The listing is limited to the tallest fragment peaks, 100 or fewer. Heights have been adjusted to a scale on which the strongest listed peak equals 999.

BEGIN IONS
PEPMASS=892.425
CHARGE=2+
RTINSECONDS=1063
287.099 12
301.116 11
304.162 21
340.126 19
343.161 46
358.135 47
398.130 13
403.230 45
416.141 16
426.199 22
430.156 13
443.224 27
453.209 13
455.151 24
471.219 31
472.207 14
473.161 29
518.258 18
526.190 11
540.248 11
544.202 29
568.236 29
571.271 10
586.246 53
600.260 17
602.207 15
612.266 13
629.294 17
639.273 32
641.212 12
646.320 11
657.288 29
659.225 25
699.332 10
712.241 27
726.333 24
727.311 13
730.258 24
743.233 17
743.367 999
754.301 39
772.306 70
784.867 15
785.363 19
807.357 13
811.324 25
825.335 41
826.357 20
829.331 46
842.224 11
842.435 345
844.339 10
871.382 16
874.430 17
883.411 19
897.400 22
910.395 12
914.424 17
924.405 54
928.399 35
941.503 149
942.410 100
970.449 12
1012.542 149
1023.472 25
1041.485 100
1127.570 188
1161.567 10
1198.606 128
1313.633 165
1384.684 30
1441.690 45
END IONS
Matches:
  IGGN[+0.9840]GADADAVVPQDVER | 95%
Explained intensity: 80%
Bond coverage: 12 of 17
Stretches of unproven order: I1-N4, G5-A6, E17-R18
Annotated peaks: 304.162 y2, 403.230 y3, 518.258 y4, 646.320 y5, 743.367 y6, 842.435 y7, 941.503 y8, 1012.542 y9, 1127.570 y10, 1198.606 y11, 1313.633 y12, 1441.690 y14, 343.161 b4, 471.219 b6, 586.246 b7, 657.288 b8, 772.306 b9, 942.410 b11, 1041.485 b12, 629.294 y5-NH3, 453.209 b6-H2O, 568.236 b7-H2O, 639.273 b8-H2O, 754.301 b9-H2O, 825.335 b10-H2O, 924.405 b11-H2O, 1023.472 b12-H2O, 443.224 a6, 914.424 a11, 287.099 GGN[+0.9840]G internal, 301.116 GN[+0.9840]GA internal, 472.207 QDVE internal

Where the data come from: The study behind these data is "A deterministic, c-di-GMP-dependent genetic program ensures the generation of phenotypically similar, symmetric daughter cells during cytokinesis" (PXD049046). Sample species: Myxococcus xanthus. Conditions of this sample: material: cells; treatment: biotin 100 µM and cephalexin 35 µg/ml; time: 4 h; medium: 1% CTT liquid medium; extract: streptavidin enrichment of biotinylated proteins, on-bead tryptic digest. enzyme=trypsin. Instrument and fragmentation method: Orbitrap Exploris 480, HCD.